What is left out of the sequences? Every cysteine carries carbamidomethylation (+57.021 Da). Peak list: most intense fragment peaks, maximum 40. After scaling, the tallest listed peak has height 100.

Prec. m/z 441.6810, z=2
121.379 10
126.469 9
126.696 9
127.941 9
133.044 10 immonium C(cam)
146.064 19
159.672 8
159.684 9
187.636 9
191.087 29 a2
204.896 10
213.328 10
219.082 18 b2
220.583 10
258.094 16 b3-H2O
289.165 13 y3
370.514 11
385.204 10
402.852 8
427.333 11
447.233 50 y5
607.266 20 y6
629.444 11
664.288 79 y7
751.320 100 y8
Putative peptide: MSGCSAGGR [99%]
Modifications: only the fixed ones
Chemical formula: C31H55N13O13S2
Mass error: -1.0 ppm
Share of listed intensity explained: 67%
Backbone bonds with an ion: 5 of 8
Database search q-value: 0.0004
Taxon: Trichoplusia ni
Precursor neutral mass: 881.347 Da
Residues the ladder does not order: S5-A6, G7-R9

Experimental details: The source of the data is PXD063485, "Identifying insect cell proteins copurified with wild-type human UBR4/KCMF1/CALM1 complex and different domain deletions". Sample source (organism): Trichoplusia ni. Sample conditions: strain: High Five cells; material: purified recombinant human UBR4/KCMF1/CALM1 complex with copurified insect proteins; extract: HisTrap affinity and size-exclusion purification. Cleavage enzyme: trypsin. MS instrument: Orbitrap Exploris 480 | fragmentation: HCD.